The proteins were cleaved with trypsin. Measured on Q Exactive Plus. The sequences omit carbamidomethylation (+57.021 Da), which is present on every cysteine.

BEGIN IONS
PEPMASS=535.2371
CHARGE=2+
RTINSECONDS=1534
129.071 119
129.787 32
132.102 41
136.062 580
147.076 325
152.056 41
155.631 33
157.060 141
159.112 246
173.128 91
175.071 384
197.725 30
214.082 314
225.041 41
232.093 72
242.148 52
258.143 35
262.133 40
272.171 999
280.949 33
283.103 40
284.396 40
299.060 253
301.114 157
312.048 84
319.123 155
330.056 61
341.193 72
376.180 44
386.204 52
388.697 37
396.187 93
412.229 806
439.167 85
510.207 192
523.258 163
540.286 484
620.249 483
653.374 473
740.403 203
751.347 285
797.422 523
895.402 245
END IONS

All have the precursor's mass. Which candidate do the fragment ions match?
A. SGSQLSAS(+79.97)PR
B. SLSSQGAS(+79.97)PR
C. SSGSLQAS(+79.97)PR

C, i.e. SSGSLQAS(+79.97)PR.

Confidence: 99%
Explained peaks:
147.08	a2
157.06	b2-H2O
175.07	b2
214.08	b3-H2O
232.09	b3
242.15	internal-LQ
258.14	internal-GSL
272.17	y2
301.11	b4-H2O
319.12	b4
341.19	y3-H3PO4
376.18	y6(2+)
386.20	internal-GSLQ
412.23	y4-H3PO4
439.17	y3
510.21	y4
540.29	y5-H3PO4
620.25	y5-H2O
653.37	y6-H3PO4
740.40	y7-H3PO4
751.35	y6
797.42	y8-H3PO4
895.40	y8